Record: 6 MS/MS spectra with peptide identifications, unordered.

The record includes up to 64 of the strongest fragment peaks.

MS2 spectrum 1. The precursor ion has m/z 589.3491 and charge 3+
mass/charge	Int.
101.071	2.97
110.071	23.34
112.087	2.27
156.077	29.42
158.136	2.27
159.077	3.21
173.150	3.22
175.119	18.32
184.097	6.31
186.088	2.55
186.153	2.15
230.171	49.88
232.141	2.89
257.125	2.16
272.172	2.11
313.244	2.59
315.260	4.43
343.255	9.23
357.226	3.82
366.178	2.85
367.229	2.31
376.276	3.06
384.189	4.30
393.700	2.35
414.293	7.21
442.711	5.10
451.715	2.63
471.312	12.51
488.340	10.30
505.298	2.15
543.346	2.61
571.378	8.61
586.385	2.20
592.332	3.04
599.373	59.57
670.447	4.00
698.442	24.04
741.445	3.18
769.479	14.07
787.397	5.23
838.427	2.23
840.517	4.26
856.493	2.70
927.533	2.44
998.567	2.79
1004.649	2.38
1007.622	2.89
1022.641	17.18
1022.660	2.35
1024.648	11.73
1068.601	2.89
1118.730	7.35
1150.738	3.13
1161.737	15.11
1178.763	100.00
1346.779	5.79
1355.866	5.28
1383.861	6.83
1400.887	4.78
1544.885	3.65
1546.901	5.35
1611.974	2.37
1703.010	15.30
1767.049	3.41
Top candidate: (tmt)-IAGQVAAANK(tmt)K(succ)H (prob. 0.90)
Modified residues: a TMT 6/10/11-plex tag on the N-terminus, a TMT 6/10/11-plex tag on K10 and succinylation on K11; Calculated mass: 1765.0252 Da; Mass error: +0.1 ppm; Cleavages seen: 10 of 11
Peak annotations: Q immonium at 101.07 | H immonium at 110.07 | y1 at 156.08 | intact tag at 230.17 | int. AGQ at 257.13 | a1 at 315.26 | b1 at 343.26 | y2-H2O at 366.18 | y2 at 384.19 | b2 at 414.29 | b3 at 471.31 | int. ANK(tmt) at 543.35 | a4 at 571.38 | b4 at 599.37 | a5 at 670.45 | b5 at 698.44 | y3 at 741.45 | b6 at 769.48 | b7 at 840.52 | y7 at 1068.60

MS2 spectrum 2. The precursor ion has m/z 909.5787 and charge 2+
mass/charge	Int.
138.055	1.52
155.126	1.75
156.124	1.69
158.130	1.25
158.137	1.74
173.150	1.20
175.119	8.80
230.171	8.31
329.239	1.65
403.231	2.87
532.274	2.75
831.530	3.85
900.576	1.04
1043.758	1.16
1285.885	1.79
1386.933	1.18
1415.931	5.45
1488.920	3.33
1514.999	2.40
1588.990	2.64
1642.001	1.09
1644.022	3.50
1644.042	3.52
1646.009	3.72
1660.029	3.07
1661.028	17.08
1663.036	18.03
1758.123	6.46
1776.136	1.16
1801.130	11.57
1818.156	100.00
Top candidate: (tmt)-VK(tmt)K(tmt)LEEVER selected as M+1 (prob. 0.85)
Modified residues: a TMT 6/10/11-plex tag on the N-terminus, a TMT 6/10/11-plex tag on K2 and a TMT 6/10/11-plex tag on K3; Calculated mass: 1816.1391 Da; Cleavages seen: 5 of 8
Peak annotations: y1 at 175.12 | intact tag at 230.17 | b1 at 329.24 | y3 at 403.23 | y4 at 532.27 | b3 at 1043.76 | b5 at 1285.89 | y8 at 1488.92

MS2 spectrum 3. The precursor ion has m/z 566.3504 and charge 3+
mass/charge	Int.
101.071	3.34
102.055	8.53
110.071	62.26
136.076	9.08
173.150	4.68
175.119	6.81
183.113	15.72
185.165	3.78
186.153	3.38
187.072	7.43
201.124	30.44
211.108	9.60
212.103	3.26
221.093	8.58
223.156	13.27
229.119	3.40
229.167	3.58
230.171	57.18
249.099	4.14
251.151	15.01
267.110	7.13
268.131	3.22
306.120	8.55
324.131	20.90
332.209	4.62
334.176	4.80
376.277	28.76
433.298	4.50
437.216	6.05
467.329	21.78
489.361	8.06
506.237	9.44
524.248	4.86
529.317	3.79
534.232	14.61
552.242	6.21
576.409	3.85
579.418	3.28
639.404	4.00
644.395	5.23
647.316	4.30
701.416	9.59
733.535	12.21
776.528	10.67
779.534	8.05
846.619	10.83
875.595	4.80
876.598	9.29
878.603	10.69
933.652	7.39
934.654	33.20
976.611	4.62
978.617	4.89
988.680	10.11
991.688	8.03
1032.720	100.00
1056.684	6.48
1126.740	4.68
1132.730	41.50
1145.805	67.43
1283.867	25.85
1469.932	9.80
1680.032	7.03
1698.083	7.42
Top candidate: EVGEHLVSIK(tmt)K(tmt) (prob. 0.99)
Modified residues: a TMT 6/10/11-plex tag on K10 and a TMT 6/10/11-plex tag on K11; Calculated mass: 1696.0289 Da; Mass error: +0.3 ppm; Cleavages seen: 7 of 10
Peak annotations: a1 at 102.06 | H immonium at 110.07 | int. GE at 187.07 | a2 at 201.12 | b2-H2O at 211.11 | int. HL-CO at 223.16 | b2 at 229.12 | intact tag at 230.17 | int. EH-H2O at 249.10 | int. HL at 251.15 | int. EH at 267.11 | b3-H2O at 268.13 | int. GEH-H2O at 306.12 | int. GEH at 324.13 | y1 at 376.28 | int. GEHL at 437.22 | y4++ at 467.33 | a5 at 524.25 | b5-H2O at 534.23 | b5 at 552.24 | b6-H2O at 647.32 | y2 at 733.54 | y3 at 846.62 | y4 at 933.65 | y5 at 1032.72 | y6 at 1145.81

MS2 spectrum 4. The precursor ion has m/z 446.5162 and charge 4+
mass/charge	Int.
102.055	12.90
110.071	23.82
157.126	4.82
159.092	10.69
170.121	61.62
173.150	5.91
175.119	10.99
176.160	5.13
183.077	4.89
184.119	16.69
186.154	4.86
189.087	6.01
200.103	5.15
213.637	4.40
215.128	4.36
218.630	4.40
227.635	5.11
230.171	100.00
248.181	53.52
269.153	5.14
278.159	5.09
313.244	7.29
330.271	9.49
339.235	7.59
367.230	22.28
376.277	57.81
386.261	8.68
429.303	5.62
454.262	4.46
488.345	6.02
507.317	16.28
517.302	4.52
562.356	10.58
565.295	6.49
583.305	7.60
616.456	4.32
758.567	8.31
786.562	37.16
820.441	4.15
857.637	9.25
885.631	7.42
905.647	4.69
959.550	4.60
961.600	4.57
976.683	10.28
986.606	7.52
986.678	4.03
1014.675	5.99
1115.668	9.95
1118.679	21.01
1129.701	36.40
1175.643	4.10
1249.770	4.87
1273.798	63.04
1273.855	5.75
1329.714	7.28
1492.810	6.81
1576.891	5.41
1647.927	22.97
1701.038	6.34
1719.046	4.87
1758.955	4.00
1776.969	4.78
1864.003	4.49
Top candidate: AK(tmt)K(tmt)VEDM(ox)MK(tmt) (prob. 0.95)
Modified residues: a TMT 6/10/11-plex tag on K2, a TMT 6/10/11-plex tag on K3, oxidation on M7 and a TMT 6/10/11-plex tag on K9; Calculated mass: 1782.0352 Da; Mass error: +0.3 ppm; Cleavages seen: 7 of 8
Peak annotations: E immonium at 102.06 | intact tag at 230.17 | y1 at 376.28 | b2 at 429.30 | y2 at 507.32 | a3 at 758.57 | b3 at 786.56 | a4 at 857.64 | b4 at 885.63 | a5 at 986.68 | b5 at 1014.68 | b6 at 1129.70

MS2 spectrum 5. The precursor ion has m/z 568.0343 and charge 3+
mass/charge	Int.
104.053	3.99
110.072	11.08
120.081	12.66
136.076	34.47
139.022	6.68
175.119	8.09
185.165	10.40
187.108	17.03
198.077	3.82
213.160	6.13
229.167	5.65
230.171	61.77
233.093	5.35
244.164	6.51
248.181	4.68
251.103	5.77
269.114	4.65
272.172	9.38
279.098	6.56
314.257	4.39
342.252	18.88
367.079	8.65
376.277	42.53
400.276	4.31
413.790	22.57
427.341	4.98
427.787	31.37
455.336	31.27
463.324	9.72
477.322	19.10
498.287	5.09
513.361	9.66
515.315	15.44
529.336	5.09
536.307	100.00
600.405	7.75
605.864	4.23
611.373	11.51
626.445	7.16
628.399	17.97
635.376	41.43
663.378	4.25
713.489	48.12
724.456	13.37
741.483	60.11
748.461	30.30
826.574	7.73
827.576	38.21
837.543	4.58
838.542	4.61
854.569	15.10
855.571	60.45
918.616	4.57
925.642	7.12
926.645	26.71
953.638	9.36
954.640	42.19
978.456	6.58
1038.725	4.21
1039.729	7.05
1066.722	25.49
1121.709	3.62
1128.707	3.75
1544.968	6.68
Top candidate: (tmt)-RELLLVLVC(cam)K(tmt) selected as M+1 (prob. 0.99)
Modified residues: a TMT 6/10/11-plex tag on the N-terminus, carbamidomethylation on C9 and a TMT 6/10/11-plex tag on K10; Calculated mass: 1700.0788 Da; Cleavages seen: 8 of 9
Peak annotations: int. LV-CO at 185.17 | int. LV at 213.16 | intact tag at 230.17 | y1 at 376.28 | b5++ at 427.79 | b6++ at 477.32 | b2-NH3 at 498.29 | b2 at 515.32 | y2 at 536.31 | a3 at 600.41 | b3-NH3 at 611.37 | b3 at 628.40 | y3 at 635.38 | a4 at 713.49 | b4-NH3 at 724.46 | b4 at 741.48 | y4 at 748.46 | a5 at 826.57 | a5 13C at 827.58 | b5-NH3 at 837.54 | b5-NH3 13C at 838.54 | b5 at 854.57 | b5 13C at 855.57 | a6 at 925.64 | a6 13C at 926.65 | b6 at 953.64 | b6 13C at 954.64 | a7 at 1038.73 | a7 13C at 1039.73 | b7 at 1066.72

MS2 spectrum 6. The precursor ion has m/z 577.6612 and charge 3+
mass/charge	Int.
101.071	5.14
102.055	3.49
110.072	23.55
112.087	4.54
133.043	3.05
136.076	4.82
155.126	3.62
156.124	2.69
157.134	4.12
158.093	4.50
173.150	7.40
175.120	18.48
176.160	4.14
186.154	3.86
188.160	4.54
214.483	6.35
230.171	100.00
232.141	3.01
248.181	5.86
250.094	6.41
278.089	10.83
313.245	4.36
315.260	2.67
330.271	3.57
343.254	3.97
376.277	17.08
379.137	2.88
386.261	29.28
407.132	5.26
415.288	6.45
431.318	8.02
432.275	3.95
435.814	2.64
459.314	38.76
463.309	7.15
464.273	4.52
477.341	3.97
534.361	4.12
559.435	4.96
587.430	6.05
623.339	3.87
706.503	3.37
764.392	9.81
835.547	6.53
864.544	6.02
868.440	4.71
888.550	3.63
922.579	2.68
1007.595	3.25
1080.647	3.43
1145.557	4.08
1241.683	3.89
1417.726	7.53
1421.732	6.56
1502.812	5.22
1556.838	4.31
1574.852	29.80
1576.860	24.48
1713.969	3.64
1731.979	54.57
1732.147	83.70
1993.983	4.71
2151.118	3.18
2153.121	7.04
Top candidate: (tmt)-K(tmt)FESGTC(cam)SK(tmt) (prob. 0.85)
Modified residues: a TMT 6/10/11-plex tag on the N-terminus, a TMT 6/10/11-plex tag on K1, carbamidomethylation on C7 and a TMT 6/10/11-plex tag on K9; Calculated mass: 1729.9641 Da; Mass error: -1.4 ppm; Cleavages seen: 6 of 8
Peak annotations: E immonium at 102.06 | C(cam) immonium at 133.04 | intact tag at 230.17 | y1 at 376.28 | b3++ at 432.28 | y2 at 463.31 | a1 at 559.44 | b1 at 587.43 | y3 at 623.34 | a2 at 706.50 | a3 at 835.55 | y6 at 868.44 | b5 at 1007.60

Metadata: The sample originates from Homo sapiens. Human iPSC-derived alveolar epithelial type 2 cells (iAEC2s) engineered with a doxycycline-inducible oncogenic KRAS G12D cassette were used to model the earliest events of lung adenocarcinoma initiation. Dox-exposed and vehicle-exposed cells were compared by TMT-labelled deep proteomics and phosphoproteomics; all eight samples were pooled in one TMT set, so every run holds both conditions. Digestion of the proteins employed trypsin. Spectra were acquired on Q Exactive HF-X. Fragment peaks have been charge-reduced to 1+ wherever their charge could be determined.